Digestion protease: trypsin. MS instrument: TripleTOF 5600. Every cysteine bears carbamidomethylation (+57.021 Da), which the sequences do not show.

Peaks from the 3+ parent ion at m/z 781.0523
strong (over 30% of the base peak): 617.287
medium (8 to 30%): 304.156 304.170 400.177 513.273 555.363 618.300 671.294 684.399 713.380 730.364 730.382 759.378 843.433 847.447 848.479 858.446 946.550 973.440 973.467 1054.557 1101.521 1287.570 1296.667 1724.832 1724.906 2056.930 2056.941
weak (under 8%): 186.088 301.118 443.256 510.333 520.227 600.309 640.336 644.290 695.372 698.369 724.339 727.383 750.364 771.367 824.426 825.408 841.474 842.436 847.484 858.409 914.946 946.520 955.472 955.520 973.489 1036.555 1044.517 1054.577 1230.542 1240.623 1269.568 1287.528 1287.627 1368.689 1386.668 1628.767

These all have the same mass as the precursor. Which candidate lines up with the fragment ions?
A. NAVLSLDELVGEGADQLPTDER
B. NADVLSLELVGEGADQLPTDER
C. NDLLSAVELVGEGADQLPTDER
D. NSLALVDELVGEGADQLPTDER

B
Totals of matched b and y ions: 23 for A, 27 for B, 21 for C and 21 for D.

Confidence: 99%
Marked peaks:
b2: 186.088
b3: 301.118
y2: 304.156
b4: 400.177
int(LSLE): 443.256
b5: 513.273
y4: 520.227
b6: 600.309
y5: 617.287
y5 isotope: 618.300
y12(2+): 644.290
b7-18: 695.372
b7: 713.380
y6: 730.382
y14(2+): 750.364
b8-18: 824.426
b8-17: 825.408
b8: 842.436
y7: 858.446
y17(2+): 914.946
y8-18: 955.472
b9: 955.520
y8: 973.467
b10-18: 1036.555
y9: 1044.517
b10: 1054.577
y10: 1101.521
y11: 1230.542
b12: 1240.623
y12-18: 1269.568
y12: 1287.570
b14: 1368.689
y13: 1386.668
y15: 1628.767
y16-17: 1724.832
b17: 1724.906